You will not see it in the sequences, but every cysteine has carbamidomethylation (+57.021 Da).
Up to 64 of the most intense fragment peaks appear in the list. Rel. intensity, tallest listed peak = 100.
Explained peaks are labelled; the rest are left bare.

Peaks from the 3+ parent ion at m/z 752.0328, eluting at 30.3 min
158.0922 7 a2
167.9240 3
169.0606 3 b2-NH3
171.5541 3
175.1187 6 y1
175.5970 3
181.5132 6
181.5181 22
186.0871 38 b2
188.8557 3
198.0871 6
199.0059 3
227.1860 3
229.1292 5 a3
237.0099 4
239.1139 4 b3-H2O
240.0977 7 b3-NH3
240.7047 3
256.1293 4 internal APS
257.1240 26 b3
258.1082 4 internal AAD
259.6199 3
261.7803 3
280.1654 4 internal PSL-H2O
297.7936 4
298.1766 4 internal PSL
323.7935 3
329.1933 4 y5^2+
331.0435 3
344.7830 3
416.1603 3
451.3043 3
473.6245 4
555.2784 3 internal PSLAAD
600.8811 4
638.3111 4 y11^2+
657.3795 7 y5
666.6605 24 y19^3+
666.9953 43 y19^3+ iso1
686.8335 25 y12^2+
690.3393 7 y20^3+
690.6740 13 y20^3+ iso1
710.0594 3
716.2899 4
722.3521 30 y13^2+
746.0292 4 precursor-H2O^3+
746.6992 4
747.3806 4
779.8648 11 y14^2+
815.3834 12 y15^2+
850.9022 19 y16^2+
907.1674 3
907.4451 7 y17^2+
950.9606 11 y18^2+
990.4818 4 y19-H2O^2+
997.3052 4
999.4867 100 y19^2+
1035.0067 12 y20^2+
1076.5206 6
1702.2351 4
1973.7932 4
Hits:
* NAAPSLAADAPGPGEYDTQPRR [99%]
Chemical formula: C95H148N30O34; Calculated mass: 2253.0774 Da; Mass error: -0.4 ppm; Protein match: Uncharacterized protein (CHLRE_12g508100v5, A8IK96); Position in protein: 165-186; Organism: Chlamydomonas reinhardtii; Measured neutral mass: 2253.077 Da

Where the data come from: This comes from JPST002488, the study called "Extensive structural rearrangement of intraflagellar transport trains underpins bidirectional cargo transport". Species sampled: Chlamydomonas reinhardtii. Recorded for this sample: strain: CC-4422 (dhc1b-3, mt+); genotype: dhc1b-3 temperature-sensitive dynein-2 heavy chain mutant; material: cilia; treatment: 34 °C for 10 hours, in situ DSSO cross-linking; medium: Tris-acetate-phosphate (TAP); extract: DSSO cross-linked peptides, size exclusion chromatography fraction; fraction: SEC C4. Proteins were digested with trypsin. The mass spectrometer was Orbitrap Eclipse.